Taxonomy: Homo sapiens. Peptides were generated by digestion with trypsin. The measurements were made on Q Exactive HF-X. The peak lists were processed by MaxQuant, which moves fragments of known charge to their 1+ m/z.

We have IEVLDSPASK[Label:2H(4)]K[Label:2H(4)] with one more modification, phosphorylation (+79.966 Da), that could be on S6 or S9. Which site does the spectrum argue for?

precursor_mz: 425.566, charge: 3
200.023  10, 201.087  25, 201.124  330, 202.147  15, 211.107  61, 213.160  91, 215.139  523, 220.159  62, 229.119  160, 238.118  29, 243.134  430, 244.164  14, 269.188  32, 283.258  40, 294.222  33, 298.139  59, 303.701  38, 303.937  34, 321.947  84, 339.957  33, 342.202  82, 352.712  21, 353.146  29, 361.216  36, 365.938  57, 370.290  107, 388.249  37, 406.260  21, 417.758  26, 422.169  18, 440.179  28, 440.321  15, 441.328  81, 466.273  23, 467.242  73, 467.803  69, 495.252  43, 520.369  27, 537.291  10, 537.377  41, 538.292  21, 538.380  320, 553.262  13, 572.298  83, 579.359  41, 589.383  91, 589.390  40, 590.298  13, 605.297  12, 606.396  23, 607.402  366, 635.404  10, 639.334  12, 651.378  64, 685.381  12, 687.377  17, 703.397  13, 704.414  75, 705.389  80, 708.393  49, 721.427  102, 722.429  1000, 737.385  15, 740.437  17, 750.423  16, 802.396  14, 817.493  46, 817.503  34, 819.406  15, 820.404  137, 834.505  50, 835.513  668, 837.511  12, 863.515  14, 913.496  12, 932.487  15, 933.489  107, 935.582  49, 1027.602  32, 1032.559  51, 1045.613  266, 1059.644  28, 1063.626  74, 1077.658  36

Assigned site S6: IEVLDS[Phospho]PASK[Label:2H(4)]K[Label:2H(4)]. S6 fits y3 at 370.290, y4 at 441.328 and y5 at 538.380; the alternative, S9, fails to.

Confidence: 99%
Fragment annotation: [(283.258, "y2 +K[Label:2H(4)]K[Label:2H(4)]"), (370.290, "y3 +S"), (441.328, "y4 +A"), (538.380, "y5 +P"), (820.404, "y7 +DS[Phospho]"), (933.489, "y8 +L"), (1032.559, "y9 +V"), (243.134, "b2 +IE"), (342.202, "b3 +V"), (520.369, "y5-H2O"), (607.402, "y6-H3PO4"), (722.429, "y7-H3PO4"), (802.396, "y7-H2O"), (835.513, "y8-H3PO4"), (1063.626, "y10-H3PO4"), (572.298, "y10-H2O^2"), (639.334, "b6-H3PO4"), (215.139, "a2"), (201.124, "int(EV-CO)"), (202.147, "int(SK[Label:2H(4)]-H2O)"), (211.107, "int(EV-H2O)"), (213.160, "int(VL)"), (220.159, "int(SK[Label:2H(4)])"), (229.119, "int(EV)"), (388.249, "int(PASK[Label:2H(4)])")]